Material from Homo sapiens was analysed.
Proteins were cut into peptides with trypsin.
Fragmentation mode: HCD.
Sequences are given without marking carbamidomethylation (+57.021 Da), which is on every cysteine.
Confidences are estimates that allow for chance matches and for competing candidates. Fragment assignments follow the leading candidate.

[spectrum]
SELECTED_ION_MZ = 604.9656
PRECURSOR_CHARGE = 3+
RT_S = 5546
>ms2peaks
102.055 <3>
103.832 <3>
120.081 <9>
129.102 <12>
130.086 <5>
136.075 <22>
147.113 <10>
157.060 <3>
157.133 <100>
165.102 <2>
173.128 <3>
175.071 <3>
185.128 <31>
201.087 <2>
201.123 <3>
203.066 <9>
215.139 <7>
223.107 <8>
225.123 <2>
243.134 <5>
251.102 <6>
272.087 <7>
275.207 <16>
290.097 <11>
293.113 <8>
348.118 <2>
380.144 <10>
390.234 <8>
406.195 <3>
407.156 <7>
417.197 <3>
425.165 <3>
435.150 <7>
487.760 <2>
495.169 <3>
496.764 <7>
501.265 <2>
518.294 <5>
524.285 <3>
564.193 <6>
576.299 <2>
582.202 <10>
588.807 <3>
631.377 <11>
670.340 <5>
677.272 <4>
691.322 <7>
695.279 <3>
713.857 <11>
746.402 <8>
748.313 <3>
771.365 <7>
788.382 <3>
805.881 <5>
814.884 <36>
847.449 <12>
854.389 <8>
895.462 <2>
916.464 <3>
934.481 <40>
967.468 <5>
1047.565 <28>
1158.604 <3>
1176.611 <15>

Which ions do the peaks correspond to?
{"a_2": 157.133, "y_8": 934.481, "y_14(2+)": 814.884, "b_2": 185.128, "y_9": 1047.565, "imm(Y)": 136.075, "y_2": 275.207, "y_10": 1176.611, "y_1-18": 129.102, "y_7": 847.449, "y_12(2+)": 713.857, "y_5": 631.377, "int. SDS": 290.097, "y_1": 147.113, "int. SYE": 380.144, "int. SD": 203.066, "int. YE": 293.113, "int. SY-28": 223.107, "y_6": 746.402, "y_3": 390.234, "int. EL-28": 215.139, "int. SDS-18": 272.087, "y_13(2+)": 771.365, "int. SY": 251.102, "y_1-17": 130.086, "y_11(2+)": 670.340, "y_14-18(2+)": 805.881, "y_4": 518.294, "int. EL": 243.134, "y_10-18": 1158.604, "int. LS": 201.123, "int. LS-28": 173.128, "b_7-18": 748.313, "y_10(2+)": 588.807, "imm(E)": 102.055, "int. YEL": 406.195, "int. DSYE": 495.169, "y_9(2+)": 524.285, "y_8-18": 916.464, "int. LSTD": 417.197, "int. SD-28": 175.071, "int. EL-18": 225.123, "y_4-17": 501.265}

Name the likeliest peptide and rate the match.
ALSDSYELSTDLQDKK (confidence 99%)

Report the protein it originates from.
IQ motif and SEC7 domain-containing protein 2 (IQSEC2, Q5JU85), residues 318 to 333.